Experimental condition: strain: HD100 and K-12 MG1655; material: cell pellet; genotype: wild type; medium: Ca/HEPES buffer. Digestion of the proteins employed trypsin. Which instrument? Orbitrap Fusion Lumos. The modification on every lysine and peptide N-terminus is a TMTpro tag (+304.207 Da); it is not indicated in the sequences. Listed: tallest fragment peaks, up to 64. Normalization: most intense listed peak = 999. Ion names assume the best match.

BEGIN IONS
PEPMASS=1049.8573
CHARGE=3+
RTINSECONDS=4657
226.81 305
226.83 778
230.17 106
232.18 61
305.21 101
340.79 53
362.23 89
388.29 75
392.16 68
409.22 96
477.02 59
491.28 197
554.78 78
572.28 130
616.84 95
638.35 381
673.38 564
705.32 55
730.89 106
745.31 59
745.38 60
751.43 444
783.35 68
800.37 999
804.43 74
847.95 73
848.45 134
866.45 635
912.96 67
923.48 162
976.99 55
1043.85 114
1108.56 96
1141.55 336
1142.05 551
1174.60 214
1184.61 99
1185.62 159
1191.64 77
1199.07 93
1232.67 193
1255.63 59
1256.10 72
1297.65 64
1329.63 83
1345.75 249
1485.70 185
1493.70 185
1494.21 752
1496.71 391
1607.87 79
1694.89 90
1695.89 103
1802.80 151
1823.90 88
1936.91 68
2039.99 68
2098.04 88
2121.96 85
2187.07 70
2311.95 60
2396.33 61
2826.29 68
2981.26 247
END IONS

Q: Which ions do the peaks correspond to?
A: y3 +YAR 409.22, y4 +Y 572.28, y6 +PM 800.37, y7 +K 1232.67, y7^2 616.84, y8 +I 1345.75, y8^2 673.38, y9^2 +D 730.89, y10 +F 1607.87, y10^2 804.43, y11 +S 1694.89, y11^2 847.95, y13^2 +EE 976.99, y14 +S 2039.99, y17^2 +GQG 1141.55, y18^2 +D 1199.07, b1 +G 362.23, b2 +E 491.28, b3 +F 638.35, b4 +I 751.43, b5 +D 866.45, b6 +G 923.48, b8 +QG 1108.56, b14 1802.80, b16^2 +IK 1174.60, y6-NH3 783.35, b5-H2O 848.45, parent-H2O^3 1043.85, int(PMY) 392.16, tag ion 305.21, y17^2+i 1142.05, y11+i 1695.89

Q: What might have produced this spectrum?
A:
* GEFIDGQGSEESFDIKPMYYAR - 0.99